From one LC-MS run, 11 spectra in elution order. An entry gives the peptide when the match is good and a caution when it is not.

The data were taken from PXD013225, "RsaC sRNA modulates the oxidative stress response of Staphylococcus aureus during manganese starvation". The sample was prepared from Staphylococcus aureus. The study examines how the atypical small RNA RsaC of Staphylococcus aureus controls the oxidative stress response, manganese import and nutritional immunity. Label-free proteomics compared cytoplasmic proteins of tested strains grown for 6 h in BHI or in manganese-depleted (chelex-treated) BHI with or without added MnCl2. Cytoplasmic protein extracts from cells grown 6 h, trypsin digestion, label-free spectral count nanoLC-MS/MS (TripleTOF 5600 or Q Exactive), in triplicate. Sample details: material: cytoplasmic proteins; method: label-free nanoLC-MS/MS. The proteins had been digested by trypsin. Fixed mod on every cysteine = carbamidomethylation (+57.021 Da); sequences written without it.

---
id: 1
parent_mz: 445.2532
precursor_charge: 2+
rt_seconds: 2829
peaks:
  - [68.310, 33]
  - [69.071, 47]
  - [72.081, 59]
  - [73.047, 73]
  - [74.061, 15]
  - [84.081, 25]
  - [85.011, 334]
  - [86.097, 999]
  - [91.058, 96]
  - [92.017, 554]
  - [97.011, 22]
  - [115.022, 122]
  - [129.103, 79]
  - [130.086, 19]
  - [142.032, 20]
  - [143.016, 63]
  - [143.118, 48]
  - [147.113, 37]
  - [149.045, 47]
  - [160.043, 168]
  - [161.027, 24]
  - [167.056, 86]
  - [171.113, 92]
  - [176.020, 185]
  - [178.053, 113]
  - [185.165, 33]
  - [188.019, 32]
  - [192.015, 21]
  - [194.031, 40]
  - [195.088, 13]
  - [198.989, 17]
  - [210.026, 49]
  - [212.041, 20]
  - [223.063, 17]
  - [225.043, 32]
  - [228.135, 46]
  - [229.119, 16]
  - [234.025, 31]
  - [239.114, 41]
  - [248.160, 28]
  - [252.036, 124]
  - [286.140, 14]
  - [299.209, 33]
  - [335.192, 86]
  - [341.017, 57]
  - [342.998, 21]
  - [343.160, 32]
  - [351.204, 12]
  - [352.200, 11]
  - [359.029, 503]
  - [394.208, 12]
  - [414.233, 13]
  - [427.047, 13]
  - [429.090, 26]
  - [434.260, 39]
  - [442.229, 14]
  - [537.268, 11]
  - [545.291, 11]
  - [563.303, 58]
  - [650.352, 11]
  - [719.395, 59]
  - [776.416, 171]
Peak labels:
147.11 y1
248.16 y2
335.19 y3
434.26 y4
563.30 y5
719.40 y7
776.42 y8
171.11 b2
228.14 b3
129.10 y1-H2O
130.09 y1-NH3
545.29 y5-H2O
143.12 a2
286.14 int(GVE)
343.16 int(GGVE)
72.08 imm V
74.06 imm T
84.08 imm K-NH3
86.10 imm L/I
Match: IGGVEVSTK
Certainty: secure, 99%
Other possibilities: none found
Molecular formula: C38H68N10O14
Theoretical neutral mass: 888.4916 Da
Intensity explained: 37%

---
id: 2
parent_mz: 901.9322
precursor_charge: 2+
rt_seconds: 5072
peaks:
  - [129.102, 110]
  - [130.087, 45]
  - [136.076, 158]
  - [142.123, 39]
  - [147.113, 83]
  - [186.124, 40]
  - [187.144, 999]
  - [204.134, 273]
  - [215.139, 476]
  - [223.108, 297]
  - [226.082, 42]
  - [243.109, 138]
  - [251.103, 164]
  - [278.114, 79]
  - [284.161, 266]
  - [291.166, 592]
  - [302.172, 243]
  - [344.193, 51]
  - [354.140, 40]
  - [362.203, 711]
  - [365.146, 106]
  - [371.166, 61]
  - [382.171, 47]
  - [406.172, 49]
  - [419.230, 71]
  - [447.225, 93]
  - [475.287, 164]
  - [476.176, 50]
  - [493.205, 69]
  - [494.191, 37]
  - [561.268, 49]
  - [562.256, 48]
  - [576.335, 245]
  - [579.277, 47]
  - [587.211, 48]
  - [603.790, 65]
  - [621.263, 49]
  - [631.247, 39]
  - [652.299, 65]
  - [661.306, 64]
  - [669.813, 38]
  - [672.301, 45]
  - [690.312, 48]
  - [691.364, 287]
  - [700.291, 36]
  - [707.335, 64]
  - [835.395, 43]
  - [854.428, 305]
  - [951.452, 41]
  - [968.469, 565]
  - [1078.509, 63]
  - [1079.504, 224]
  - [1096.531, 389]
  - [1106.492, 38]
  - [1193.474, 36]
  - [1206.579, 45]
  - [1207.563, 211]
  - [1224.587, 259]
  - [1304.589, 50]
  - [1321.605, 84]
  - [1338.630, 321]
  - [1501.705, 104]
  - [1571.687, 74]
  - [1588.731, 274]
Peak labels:
147.11 y1
204.13 y2
291.17 y3
362.20 y4
475.29 y5
576.34 y6
691.36 y7
854.43 y8
968.47 y9
1096.53 y10
1224.59 y11
1338.63 y12
669.81 y12++
1501.71 y13
1588.73 y14
215.14 b2
302.17 b3
579.28 b5
707.34 b6
835.40 b7
129.10 y1-H2O
130.09 y1-NH3
186.12 y2-H2O
344.19 y4-H2O
1078.51 y10-H2O
1079.50 y10-NH3
1206.58 y11-H2O
1207.56 y11-NH3
603.79 y11-H2O++
1321.61 y12-NH3
661.31 y12-NH3++
1571.69 y14-NH3
284.16 b3-H2O
447.23 b4-H2O
561.27 b5-H2O
562.26 b5-NH3
690.31 b6-NH3
187.14 a2
223.11 int(SY-CO)
243.11 int(NQ)
251.10 int(SY)
278.11 int(YN)
365.15 int(SYN)
371.17 int(NQQ)
406.17 int(YNQ)
493.21 int(SYNQ)
494.19 int(NYDT)
136.08 imm Y
Match: TISYNQQNYDTIASGK
Certainty: secure, 99%
Other possibilities: none found
Molecular formula: C77H119N21O29
Theoretical neutral mass: 1801.8483 Da
Intensity explained: 93%

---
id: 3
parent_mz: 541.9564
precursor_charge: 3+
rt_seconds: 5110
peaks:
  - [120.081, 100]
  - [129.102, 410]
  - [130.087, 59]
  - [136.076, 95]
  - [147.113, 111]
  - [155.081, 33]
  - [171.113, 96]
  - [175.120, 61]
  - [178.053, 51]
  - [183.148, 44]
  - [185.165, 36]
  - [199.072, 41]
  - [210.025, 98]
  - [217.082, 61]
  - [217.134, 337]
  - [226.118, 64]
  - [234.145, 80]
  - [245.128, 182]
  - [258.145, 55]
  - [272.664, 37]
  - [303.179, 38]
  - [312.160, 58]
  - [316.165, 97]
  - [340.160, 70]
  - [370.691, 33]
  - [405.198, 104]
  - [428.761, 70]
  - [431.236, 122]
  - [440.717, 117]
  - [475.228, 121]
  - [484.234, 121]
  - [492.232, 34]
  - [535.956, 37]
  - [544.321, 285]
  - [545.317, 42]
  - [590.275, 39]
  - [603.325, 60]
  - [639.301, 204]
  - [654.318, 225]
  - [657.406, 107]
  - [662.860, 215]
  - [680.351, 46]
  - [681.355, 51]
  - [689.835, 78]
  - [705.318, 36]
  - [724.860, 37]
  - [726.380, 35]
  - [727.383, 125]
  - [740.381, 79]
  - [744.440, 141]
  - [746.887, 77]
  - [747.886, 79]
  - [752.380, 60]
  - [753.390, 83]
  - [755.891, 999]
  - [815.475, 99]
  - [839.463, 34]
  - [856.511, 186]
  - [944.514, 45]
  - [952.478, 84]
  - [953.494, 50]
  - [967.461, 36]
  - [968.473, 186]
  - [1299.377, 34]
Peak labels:
175.12 y1
303.18 y2
431.24 y3
544.32 y4
272.66 y4++
657.41 y5
744.44 y6
815.48 y7
944.51 y8
662.86 y11++
727.38 y12++
755.89 y13++
171.11 b2
680.35 b6
405.20 b7++
440.72 b8++
967.46 b9
484.23 b9++
746.89 y13-H2O++
475.23 b9-H2O++
535.96 prec-H2O+++
199.07 int(ES-H2O)
217.08 int(ES)
Match: IGESRHEASIIQQR
Certainty: secure, 99%
Other possibilities: none found
Molecular formula: C67H114N24O23
Theoretical neutral mass: 1622.8489 Da
Intensity explained: 45%

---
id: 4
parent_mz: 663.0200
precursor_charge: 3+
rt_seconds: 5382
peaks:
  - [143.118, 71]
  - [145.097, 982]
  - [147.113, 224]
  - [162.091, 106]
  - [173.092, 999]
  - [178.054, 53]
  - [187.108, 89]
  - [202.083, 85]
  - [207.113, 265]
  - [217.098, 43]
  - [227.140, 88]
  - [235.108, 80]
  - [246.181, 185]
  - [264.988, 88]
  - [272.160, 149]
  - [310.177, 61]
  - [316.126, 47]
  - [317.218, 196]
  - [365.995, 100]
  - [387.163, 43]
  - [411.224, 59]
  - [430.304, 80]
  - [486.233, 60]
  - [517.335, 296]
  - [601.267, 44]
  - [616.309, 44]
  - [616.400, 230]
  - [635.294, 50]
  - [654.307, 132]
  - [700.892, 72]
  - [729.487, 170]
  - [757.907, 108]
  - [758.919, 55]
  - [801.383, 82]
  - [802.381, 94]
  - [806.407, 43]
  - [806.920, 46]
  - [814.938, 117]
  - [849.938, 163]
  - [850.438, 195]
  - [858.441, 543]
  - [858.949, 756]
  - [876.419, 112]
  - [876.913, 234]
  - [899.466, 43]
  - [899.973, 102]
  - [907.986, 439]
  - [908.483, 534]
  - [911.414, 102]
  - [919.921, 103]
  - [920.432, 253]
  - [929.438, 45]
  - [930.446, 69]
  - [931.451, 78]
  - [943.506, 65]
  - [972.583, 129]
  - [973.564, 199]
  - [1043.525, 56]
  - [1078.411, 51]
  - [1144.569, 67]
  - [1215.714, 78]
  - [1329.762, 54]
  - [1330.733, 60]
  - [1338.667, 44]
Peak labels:
147.11 y1
246.18 y2
317.22 y3
430.30 y4
517.34 y5
616.40 y6
729.49 y7
972.58 y9
700.89 y13++
757.91 y14++
814.94 y15++
858.44 y16++
907.99 y17++
943.51 y18++
173.09 b2
272.16 b3
849.94 y16-NH3++
899.47 y17-NH3++
145.10 a2
187.11 int(VS)
202.08 int(SN)
316.13 int(SNN)
387.16 int(SNNA)
486.23 int(NKNE)
850.44 y16-NH3++ isotope
858.95 y16++ isotope
908.48 y17++ isotope
Match: TAVSNNADNKNELVSLAVK
Certainty: secure, 99%
Other possibilities: none found
Molecular formula: C83H143N25O31
Theoretical neutral mass: 1986.0382 Da
Intensity explained: 68%
Probable co-eluting peptide: FSGGNNAGHTIQFGGETYK, charge 3, m/z 662.31; its peaks: b2 235.11, y2 310.18, y3 411.22, y6 654.31, y7 801.38, y8 929.44

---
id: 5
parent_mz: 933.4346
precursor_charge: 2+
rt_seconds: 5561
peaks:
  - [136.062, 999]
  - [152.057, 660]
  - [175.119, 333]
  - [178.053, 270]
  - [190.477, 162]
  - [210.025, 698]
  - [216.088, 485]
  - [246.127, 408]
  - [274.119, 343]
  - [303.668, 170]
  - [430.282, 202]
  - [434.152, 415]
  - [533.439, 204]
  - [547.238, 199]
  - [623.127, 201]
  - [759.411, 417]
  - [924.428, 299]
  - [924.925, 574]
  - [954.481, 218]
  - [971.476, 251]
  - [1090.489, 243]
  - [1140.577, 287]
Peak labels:
175.12 y1
430.28 y3
759.41 y6
971.48 y8
274.12 b2
434.15 b3
547.24 b4
954.48 y8-NH3
246.13 a2
924.43 prec-H2O++
924.93 prec-NH3++
Match: CICLYNAPDEEAVRR
Certainty: secure, 99%
Other possibilities: none found
Molecular formula: C77H124N24O26S2
Theoretical neutral mass: 1864.8560 Da
Intensity explained: 46%

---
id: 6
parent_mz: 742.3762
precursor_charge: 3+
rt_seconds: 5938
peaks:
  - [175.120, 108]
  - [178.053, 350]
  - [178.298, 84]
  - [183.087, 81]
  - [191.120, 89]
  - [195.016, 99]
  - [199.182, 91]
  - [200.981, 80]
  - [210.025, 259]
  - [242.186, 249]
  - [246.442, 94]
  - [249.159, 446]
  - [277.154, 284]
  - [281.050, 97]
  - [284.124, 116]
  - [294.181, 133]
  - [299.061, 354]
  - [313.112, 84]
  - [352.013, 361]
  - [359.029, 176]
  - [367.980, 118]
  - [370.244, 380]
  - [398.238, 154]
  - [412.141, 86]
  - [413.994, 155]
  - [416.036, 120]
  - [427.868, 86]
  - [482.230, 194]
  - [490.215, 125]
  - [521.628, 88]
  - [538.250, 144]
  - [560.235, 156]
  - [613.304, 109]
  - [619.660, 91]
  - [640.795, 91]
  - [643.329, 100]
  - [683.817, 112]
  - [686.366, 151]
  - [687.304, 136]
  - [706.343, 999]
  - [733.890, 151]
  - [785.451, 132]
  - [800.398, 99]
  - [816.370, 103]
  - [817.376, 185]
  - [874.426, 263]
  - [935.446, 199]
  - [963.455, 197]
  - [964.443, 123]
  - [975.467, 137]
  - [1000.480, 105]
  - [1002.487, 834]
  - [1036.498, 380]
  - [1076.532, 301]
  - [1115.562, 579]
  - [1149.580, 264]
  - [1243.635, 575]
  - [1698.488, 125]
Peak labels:
538.25 y4
706.34 y6
935.45 y8
1036.50 y9
1149.58 y10
277.15 b2
963.46 b8
482.23 b8++
1076.53 b9
817.38 b7-NH3
800.40 b14-NH3++
249.16 a2
284.12 int(PAD)
560.24 int(PADFE)
Match: IYSNKNNELITTQPADFEK
Certainty: probable, 90%
Other possibilities: none found
Molecular formula: C98H153N25O34
Theoretical neutral mass: 2224.1012 Da
Intensity explained: 33%

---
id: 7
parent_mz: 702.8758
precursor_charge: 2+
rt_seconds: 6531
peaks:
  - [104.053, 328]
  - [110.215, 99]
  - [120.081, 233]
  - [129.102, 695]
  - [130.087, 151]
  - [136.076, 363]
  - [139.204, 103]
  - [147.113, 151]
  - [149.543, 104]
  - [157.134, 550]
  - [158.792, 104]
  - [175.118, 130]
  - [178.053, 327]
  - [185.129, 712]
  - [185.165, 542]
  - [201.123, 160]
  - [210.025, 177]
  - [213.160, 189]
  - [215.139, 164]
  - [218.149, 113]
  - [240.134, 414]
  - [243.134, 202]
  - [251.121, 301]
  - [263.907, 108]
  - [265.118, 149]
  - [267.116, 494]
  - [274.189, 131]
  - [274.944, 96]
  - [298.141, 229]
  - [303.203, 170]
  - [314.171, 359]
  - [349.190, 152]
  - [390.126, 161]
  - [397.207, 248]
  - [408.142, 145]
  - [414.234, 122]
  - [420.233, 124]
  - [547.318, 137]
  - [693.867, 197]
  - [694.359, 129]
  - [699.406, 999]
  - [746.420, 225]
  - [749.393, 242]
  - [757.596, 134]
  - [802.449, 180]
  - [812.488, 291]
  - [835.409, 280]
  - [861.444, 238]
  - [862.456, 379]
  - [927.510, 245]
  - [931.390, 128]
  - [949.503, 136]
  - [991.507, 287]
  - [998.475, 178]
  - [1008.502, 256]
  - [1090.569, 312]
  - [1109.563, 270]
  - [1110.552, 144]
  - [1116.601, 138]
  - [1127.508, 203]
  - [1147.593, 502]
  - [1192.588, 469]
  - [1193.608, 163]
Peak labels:
147.11 y1
218.15 y2
349.19 y3
420.23 y4
749.39 y7
862.46 y8
991.51 y9
1090.57 y10
1147.59 y11
414.23 b4
129.10 y1-H2O
130.09 y1-NH3
201.12 y2-NH3
240.13 b2-H2O
298.14 b3-NH3
397.21 b4-NH3
693.87 prec-H2O++
694.36 prec-NH3++
104.05 imm M
Match: EKGVEIVTEAMAK
Certainty: secure, 99%
Other possibilities: none found
Molecular formula: C60H105N15O21S
Theoretical neutral mass: 1403.7330 Da
Intensity explained: 31%

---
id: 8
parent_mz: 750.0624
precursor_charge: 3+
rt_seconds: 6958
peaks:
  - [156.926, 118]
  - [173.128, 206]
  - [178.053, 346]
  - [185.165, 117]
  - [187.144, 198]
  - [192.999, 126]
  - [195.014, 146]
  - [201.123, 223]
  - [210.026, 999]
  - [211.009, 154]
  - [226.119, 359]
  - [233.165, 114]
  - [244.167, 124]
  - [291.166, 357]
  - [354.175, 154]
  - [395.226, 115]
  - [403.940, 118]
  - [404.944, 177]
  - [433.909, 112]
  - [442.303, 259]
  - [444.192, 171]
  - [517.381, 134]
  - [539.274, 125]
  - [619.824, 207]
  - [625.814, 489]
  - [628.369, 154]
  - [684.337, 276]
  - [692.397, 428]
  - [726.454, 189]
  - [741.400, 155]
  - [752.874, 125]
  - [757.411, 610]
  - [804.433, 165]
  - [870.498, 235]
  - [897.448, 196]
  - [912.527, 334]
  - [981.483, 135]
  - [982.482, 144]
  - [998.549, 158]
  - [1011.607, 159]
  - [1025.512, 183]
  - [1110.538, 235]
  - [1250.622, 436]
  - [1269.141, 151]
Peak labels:
291.17 y3
684.34 y6
897.45 y8
1025.51 y9
1250.62 y11
625.81 y11++
628.37 b6
757.41 b7
870.50 b8
998.55 b9
354.18 int(QPQ)
Match: GDLKTLEIQPQQNVYMVSGK
Certainty: probable, 90%
Other possibilities: none found
Molecular formula: C98H162N26O32S
Theoretical neutral mass: 2247.1569 Da
Intensity explained: 32%

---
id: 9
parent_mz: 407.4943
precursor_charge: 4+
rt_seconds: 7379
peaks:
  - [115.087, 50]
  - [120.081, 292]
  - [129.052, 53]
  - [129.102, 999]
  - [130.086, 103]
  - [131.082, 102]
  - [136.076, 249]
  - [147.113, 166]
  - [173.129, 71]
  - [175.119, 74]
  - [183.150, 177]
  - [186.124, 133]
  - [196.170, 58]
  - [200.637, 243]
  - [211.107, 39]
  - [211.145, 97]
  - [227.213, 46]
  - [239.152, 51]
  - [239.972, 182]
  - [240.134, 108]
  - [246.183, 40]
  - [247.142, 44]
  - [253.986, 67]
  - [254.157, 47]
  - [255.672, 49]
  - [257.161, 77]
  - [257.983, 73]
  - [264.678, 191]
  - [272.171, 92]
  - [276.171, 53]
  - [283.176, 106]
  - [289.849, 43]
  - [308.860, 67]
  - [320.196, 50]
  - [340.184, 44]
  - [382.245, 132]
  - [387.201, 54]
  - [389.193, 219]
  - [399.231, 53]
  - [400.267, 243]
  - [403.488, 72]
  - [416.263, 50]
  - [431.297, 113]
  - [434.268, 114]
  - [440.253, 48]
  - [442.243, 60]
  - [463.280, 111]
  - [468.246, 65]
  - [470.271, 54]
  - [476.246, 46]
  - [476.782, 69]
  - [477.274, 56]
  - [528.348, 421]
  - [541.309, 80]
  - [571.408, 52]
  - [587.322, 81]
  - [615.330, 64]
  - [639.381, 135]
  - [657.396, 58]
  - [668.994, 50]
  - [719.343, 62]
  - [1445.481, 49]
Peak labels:
147.11 y1
246.18 y2
431.30 y4
528.35 y5
264.68 y5++
657.40 y6
434.27 y8++
289.85 y8+++
257.16 b2
129.10 y1-H2O
130.09 y1-NH3
639.38 y6-H2O
320.20 y6-H2O++
239.15 b2-H2O
240.13 b2-NH3
120.08 b2-H2O++
468.25 b4-NH3
476.78 b8-H2O++
477.27 b8-NH3++
541.31 b9-H2O++
283.18 int(PGK)
340.18 int(PIE)
382.25 int(PGKV)
Match: QKEVFKPIEPGKVK
Certainty: secure, 99%
Other possibilities: none found
Molecular formula: C76H127N19O20
Theoretical neutral mass: 1625.9505 Da
Intensity explained: 51%

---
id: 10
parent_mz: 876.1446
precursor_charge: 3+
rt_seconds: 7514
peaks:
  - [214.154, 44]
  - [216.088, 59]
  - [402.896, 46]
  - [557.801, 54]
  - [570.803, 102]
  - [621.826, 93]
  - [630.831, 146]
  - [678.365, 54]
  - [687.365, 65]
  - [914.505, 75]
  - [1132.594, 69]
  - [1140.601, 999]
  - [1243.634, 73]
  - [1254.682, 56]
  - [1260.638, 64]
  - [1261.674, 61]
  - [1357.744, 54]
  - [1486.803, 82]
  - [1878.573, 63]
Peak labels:
914.51 y8
1140.60 y10
570.80 y10++
1132.59 b11
1260.64 b12
630.83 b12++
687.37 b13++
1486.80 b14
557.80 b11-H2O++
1243.63 b12-NH3
621.83 b12-H2O++
678.37 b13-H2O++
214.15 a2
Match: QIVQAHPMGGIQIIPETNQVISPR
Certainty: uncertain, 60%
Other possibilities: none found

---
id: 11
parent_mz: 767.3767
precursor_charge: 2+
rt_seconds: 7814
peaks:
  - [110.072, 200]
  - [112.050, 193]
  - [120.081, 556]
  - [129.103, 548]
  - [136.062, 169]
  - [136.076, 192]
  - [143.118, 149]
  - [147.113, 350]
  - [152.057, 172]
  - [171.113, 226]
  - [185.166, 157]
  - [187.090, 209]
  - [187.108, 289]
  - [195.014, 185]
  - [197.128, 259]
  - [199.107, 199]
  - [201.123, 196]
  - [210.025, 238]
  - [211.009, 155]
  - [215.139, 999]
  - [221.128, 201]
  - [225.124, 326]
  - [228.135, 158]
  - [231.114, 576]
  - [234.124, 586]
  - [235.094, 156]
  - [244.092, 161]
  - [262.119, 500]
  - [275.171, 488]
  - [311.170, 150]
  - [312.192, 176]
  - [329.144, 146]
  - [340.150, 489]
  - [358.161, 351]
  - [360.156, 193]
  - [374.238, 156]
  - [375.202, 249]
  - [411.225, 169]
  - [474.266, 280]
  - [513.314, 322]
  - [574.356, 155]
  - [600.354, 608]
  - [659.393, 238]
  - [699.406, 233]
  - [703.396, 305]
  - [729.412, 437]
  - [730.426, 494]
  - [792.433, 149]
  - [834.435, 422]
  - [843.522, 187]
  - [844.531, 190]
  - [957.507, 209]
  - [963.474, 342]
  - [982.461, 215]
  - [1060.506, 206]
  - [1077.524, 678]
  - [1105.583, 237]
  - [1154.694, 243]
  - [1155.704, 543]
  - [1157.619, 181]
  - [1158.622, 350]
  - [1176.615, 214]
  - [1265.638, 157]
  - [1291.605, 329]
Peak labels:
147.11 y1
275.17 y3
374.24 y4
574.36 y6
703.40 y7
834.44 y8
963.47 y9
1077.52 y10
1291.61 y12
358.16 b3
129.10 y1-H2O
201.12 y2-NH3
1060.51 y10-NH3
225.12 b2-H2O
340.15 b3-H2O
215.14 a2
228.14 int(VGA)
329.14 int(DVN)
Match: EIDVNEMESLVGAK
Certainty: secure, 99%
Other possibilities: none found
Molecular formula: C64H108N16O25S
Theoretical neutral mass: 1532.7392 Da
Intensity explained: 35%